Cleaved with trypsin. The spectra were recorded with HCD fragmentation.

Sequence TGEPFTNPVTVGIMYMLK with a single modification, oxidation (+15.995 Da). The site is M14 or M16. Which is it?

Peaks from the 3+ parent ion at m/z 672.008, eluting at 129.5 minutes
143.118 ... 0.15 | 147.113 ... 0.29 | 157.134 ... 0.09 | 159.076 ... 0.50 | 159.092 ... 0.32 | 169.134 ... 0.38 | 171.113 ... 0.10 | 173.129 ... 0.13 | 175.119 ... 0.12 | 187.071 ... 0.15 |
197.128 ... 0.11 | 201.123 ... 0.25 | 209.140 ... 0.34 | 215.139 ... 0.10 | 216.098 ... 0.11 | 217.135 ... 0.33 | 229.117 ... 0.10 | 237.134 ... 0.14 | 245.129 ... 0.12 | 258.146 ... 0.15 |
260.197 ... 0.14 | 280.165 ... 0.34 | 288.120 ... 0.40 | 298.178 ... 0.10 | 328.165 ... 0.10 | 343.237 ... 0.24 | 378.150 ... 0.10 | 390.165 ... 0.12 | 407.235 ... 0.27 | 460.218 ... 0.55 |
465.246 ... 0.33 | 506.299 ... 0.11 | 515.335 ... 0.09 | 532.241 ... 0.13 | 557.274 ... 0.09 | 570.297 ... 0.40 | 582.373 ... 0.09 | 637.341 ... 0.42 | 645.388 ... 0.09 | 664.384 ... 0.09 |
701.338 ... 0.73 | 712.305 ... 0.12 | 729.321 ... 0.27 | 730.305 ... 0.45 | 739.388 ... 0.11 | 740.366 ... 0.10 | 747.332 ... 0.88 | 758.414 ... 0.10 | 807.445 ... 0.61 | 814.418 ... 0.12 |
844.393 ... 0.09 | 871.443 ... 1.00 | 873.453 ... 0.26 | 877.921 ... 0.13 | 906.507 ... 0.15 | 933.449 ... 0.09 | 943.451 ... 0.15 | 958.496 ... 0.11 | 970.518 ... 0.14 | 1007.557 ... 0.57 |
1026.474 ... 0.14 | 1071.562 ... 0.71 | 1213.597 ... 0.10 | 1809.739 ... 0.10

The modification resides on M16; written in full, TGEPFTNPVTVGIMYM[Oxidation]LK. Take y3 at 407.235 and y4 at 570.297: this evidence fits M16 and not M14.

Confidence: 0.99
Fragment matches:
143.118  internal GI-CO
147.113  y1
159.076  b2
169.134  internal PV-CO
171.113  internal GI
173.129  internal VT-CO
187.071  internal GE
197.128  internal PV
201.123  internal VT
216.098  internal TN
217.135  internal PF-CO
245.129  internal PF
258.146  internal TVG
260.197  y2
280.165  internal PVT-H2O
288.120  b3
298.178  internal PVT
343.237  y3-CH4SO
407.235  y3
460.218  internal PFTN
506.299  y4-CH4SO
532.241  b5
557.274  internal PFTNP
570.297  y4
637.341  y5-CH4SO
701.338  y5
729.321  b7-H2O
730.305  b7-NH3
747.332  b7
807.445  y7-CH4SO
814.418  y6
844.393  b8
871.443  y7
943.451  b9
970.518  y8
1007.557  y9-CH4SO
1071.562  y9